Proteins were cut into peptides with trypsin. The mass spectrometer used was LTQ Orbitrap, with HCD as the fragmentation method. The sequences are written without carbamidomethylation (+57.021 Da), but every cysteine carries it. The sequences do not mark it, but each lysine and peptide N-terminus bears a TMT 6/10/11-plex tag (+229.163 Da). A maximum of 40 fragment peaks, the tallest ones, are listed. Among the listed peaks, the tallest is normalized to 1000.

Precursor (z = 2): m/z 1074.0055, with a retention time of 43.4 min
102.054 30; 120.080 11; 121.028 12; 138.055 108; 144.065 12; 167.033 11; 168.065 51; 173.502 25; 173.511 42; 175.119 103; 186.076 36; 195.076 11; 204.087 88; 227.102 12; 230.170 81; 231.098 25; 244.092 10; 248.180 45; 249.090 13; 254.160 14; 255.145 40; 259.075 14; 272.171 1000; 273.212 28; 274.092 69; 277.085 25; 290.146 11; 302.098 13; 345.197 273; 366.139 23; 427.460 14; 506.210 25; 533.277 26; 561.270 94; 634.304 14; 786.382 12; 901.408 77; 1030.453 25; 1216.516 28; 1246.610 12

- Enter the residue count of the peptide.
  Residue count: 17.

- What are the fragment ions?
  102.054 is immonium E, 120.080 is immonium F, 175.119 is y1, 227.102 is internal-EP, 230.170 is whole tag, 244.092 is internal-QD, 254.160 is y2-H2O, 255.145 is y2-NH3, 272.171 is y2, 302.098 is internal-DEG, 345.197 is b1, 533.277 is a3, 561.270 is b3, 786.382 is b5, 901.408 is b6, 1030.453 is b7, 1216.516 is b9, 1246.610 is y11

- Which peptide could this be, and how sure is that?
  N(+0.98)SEPQDEGELFQGVDPR [confident]

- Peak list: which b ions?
  b1, b3, b5, b6, b7 and b9.

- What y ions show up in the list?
  y1, y2 and y11.